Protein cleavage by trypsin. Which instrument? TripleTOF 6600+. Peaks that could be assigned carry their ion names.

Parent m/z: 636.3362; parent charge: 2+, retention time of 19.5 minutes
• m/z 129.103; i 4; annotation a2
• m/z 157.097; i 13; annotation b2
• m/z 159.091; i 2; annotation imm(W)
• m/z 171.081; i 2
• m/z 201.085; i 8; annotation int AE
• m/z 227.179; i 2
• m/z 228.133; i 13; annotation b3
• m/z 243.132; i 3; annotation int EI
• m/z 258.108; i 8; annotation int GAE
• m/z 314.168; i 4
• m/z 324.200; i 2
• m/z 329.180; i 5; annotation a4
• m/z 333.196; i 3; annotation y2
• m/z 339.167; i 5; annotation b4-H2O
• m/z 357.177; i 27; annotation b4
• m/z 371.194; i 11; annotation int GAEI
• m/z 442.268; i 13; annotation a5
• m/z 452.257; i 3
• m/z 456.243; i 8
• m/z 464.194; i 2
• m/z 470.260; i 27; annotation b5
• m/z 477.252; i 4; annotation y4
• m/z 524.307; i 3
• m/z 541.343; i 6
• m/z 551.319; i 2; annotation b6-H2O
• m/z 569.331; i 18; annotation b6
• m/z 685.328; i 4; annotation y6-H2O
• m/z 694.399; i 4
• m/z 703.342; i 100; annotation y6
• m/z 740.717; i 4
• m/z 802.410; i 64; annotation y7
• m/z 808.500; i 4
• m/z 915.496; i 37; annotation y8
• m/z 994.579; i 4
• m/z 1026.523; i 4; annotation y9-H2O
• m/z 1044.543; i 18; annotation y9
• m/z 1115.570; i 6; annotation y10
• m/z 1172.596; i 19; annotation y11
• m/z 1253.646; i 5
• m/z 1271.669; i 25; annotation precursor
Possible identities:
1) VGAEIVPEGSWK | almost certain
Modified residues: none
Molecular formula: C58H90N14O18
Calculated monoisotopic mass: 1270.6558 Da
Backbone bonds with an ion: 8 of 11
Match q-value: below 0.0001
Measured neutral mass: 1270.658 Da